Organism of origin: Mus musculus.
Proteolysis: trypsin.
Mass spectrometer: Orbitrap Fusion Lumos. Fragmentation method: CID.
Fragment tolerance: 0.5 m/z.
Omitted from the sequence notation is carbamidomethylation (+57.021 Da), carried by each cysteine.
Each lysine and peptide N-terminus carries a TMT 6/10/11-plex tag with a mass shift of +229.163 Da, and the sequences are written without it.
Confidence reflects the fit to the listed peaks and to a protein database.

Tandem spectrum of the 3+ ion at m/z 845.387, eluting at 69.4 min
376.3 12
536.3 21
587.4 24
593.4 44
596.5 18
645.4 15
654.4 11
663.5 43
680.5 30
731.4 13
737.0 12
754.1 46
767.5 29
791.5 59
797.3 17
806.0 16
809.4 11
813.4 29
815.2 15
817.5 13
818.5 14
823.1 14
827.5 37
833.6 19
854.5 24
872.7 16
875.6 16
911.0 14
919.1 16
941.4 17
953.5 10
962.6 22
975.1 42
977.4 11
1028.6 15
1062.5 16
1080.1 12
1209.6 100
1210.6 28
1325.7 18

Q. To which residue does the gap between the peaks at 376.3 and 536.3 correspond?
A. For a gap of 160.0, the match is cysteine (C) with carbamidomethylation, with residue mass 160.0.

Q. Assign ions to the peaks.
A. {"y1": 376.3, "y2": 536.3, "y3": 593.4, "y4": 680.5, "y5": 767.5, "y6": 854.5, "y7": 941.4, "y8": 1028.6, "y11": 1325.7, "y11++": 663.5, "y12++": 737.0, "y15++": 872.7, "b5": 791.5, "b8": 1062.5, "b9": 1209.6, "b12++": 754.1, "b13++": 797.3, "b19++": 1080.1, "b15-H2O++": 875.6, "b16-H2O++": 919.1, "b17-H2O++": 962.6, "b9 iso1": 1210.6}

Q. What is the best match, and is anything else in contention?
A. GSQCEPSSFPEASSSSSGCK (99%)

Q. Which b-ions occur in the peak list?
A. b5, b8, b9, b12, b13 and b19.

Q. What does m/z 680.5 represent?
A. The identity of the m/z 680.5 peak is y4: the last 4 residues (SGCK), charge 1+.

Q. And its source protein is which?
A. DNA repair protein complementing XP-C cells homolog (Xpc, P51612), residues 482 to 501.